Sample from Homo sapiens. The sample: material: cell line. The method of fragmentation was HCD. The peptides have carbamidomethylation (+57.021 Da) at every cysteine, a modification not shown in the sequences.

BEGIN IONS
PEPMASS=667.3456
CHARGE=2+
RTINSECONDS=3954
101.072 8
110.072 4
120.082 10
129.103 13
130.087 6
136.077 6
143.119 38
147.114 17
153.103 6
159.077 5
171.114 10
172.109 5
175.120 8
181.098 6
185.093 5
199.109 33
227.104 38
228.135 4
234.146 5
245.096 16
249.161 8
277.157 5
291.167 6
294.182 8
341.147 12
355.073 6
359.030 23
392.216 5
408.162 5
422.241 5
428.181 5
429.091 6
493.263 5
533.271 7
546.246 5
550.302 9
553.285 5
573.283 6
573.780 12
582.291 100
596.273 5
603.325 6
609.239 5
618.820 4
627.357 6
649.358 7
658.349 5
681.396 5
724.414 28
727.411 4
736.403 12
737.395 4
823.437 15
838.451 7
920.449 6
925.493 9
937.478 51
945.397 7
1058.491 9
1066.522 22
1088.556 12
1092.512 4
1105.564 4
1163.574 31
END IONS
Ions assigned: 147.114 [y1 +K]; 294.182 [y2 +F]; 422.241 [y3 +Q]; 550.302 [y4 +Q]; 736.403 [y6 +SV]; 823.437 [y7 +S]; 937.478 [y8 +N]; 1066.522 [y9 +E]; 1163.574 [y10 +P]; 582.291 [y10++]; 171.114 [b2 +AV]; 129.103 [y1-H2O]; 130.087 [y1-NH3]; 277.157 [y2-NH3]; 533.271 [y4-NH3]; 920.449 [y8-NH3]; 573.283 [y10-H2O++]; 573.780 [y10-NH3++]; 153.103 [b2-H2O]; 143.119 [a2]; 199.109 [PE-CO internal]; 227.104 [PE internal]; 228.135 [VQ internal]; 341.147 [PEN internal]; 428.181 [PENS internal]; 101.072 [immonium Q]; 120.082 [immonium F]
Possible sequences:
1. AVPENSSVQQFK [99%]
Mods: none
Precursor error: +6.9 ppm
Cleavages seen: 9 of 11
Neutral mass: 1332.677 Da
Order not fixed by the main ion series: A1-V2, S7-V8